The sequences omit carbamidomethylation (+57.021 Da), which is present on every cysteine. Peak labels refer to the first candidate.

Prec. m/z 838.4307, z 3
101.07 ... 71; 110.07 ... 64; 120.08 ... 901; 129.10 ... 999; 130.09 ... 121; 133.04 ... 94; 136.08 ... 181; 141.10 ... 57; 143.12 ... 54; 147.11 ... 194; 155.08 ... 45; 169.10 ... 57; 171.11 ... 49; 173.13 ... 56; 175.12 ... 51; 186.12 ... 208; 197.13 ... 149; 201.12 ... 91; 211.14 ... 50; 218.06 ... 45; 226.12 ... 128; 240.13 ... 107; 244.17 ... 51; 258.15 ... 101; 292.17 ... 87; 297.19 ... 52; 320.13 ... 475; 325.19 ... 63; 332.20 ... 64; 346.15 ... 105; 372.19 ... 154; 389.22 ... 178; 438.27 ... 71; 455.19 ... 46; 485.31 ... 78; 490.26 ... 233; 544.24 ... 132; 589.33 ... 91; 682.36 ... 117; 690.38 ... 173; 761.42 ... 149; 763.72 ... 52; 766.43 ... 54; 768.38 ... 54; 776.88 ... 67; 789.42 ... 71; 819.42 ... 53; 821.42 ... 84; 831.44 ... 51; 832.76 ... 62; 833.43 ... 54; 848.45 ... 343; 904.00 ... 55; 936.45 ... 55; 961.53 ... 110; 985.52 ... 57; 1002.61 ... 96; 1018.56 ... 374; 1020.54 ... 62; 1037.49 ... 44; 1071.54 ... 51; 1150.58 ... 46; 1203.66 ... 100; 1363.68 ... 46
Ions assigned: 147.11 is y1 +K | 332.20 is y3 +GQ | 389.22 is y4 +G | 490.26 is y5 +T | 589.33 is y6 +V | 690.38 is y7 +T | 761.42 is y8 +A | 848.45 is y9 +S | 961.53 is y10 +L | 1018.56 is y11 +G | 1203.66 is y13 +GK | 1363.68 is y14 +C | 682.36 is y14^2 | 789.42 is y16^2 +TI | 904.00 is y18^2 +KT | 985.52 is y19^2 +Y | 1071.54 is y21^2 +GD | 763.72 is y22^3 +F | 372.19 is b3 +(-17.03)-QIF | 544.24 is b5 +GD | 936.45 is b8 +YKT | 1037.49 is b9 +T | 1150.58 is b10 +I | 776.88 is b14^2 | 833.43 is b15^2 +L | 129.10 is y1-H2O | 130.09 is y1-NH3 | 258.15 is y2-NH3 | 831.44 is y17-NH3^2 | 197.13 is a2 | 832.76 is precursor-NH3^3 | 143.12 is internal-GL-CO | 171.11 is internal-GL | 173.13 is internal-LS-CO | 186.12 is internal-GK | 201.12 is internal-LS | 218.06 is internal-CG | 292.17 is internal-YK | 320.13 is internal-FGD | 346.15 is internal-CGK | 101.07 is immonium Q | 120.08 is immonium F | 133.04 is immonium C(cam) | 136.08 is immonium Y
Ranking:
#1 (-17.03)-QIFGDYKTTICGKGLSATVTGGQK (0.99)
PTMs: cyclisation to pyroglutamate on the N-terminus
Calculated mass: 2512.2632 Da
Matched intensity: 84%
Protein: Myelin proteolipid protein (PLP1, P60201)
Residues: 99-122

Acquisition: The sample was sourced from Homo sapiens. The sample: run type: fraction series; material: post-mortem brain tissue; clinical group: dementia; fraction: ERLIC fraction 04. Protein cleavage by trypsin. Fragmentation method: HCD.